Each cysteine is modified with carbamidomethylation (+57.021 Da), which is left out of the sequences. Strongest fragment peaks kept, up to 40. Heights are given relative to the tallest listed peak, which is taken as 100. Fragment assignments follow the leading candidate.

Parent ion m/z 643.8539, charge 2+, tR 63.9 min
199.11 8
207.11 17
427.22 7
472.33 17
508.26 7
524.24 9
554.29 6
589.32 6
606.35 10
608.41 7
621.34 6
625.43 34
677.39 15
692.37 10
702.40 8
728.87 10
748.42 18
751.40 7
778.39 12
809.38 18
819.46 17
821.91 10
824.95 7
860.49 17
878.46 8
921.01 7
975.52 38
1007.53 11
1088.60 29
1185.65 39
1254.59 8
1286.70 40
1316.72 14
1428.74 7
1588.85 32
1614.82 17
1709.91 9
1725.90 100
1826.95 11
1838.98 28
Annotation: y7 = 860.49 | y8 = 975.52 | y9 = 1088.60 | y10 = 1185.65 | b2 = 199.11 | b4 = 427.22 | precursor = 1286.70
Rank 1: TPLDWDTIVVK
Probability correct: 0.90
Modifications: none | Calculated monoisotopic mass: 1285.6918 Da | Precursor mass error: +1.1 ppm | Share of listed intensity explained: 26% | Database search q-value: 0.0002 | Observed mass: 1285.693 Da | Residues the ladder does not order: W5-K11
Likely co-fragmented peptide: AEVHALAFSPNRYWLAAATTSGIK/4 at m/z 644.34, with y6 = 606.35 | y7 = 677.39 | b7 = 692.37 | y8 = 748.42 | y9 = 819.46 | b16 = 1826.95

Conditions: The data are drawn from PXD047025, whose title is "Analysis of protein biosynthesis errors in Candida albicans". Sample origin: Candida albicans. Experimental condition: strain: T0; genotype: wild type; material: cells; medium: YPD; time: exponential phase (OD 1.0-1.5). Digestion was done with trypsin. The measurements were made on Q Exactive.